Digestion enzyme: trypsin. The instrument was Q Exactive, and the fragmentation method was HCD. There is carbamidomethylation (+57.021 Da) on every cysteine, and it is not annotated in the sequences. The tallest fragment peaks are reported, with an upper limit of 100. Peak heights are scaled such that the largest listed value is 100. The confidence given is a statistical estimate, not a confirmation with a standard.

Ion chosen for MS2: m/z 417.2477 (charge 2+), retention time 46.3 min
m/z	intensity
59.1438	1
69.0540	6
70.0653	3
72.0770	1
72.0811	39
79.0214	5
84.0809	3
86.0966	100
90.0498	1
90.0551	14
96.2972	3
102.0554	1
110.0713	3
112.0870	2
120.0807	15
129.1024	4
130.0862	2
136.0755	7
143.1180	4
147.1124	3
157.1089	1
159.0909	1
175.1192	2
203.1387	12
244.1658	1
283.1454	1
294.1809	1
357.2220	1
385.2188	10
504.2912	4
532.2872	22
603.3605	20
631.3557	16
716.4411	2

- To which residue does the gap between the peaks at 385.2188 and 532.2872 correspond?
  The gap is 147.0684, which matches phenylalanine (F), residue mass 147.0684.

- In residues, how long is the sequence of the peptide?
  7 residues in total.

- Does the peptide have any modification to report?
  No, there is none to report.

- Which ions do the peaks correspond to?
  90.0551  y1 +A
203.1387  y2 +L
385.2188  b3 +RVE
532.2872  b4 +F
631.3557  b5 +V
357.2220  a3
504.2912  a4
603.3605  a5
72.0811  imm(V)
86.0966  imm(L/I)
102.0554  imm(E)
112.0870  imm(R-NH3)
120.0807  imm(F)

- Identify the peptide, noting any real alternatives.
  RVEFVLA (probable)

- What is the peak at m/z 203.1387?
  What appears at m/z 203.1387 is y2, namely the last 2 residues (LA), charge 1+.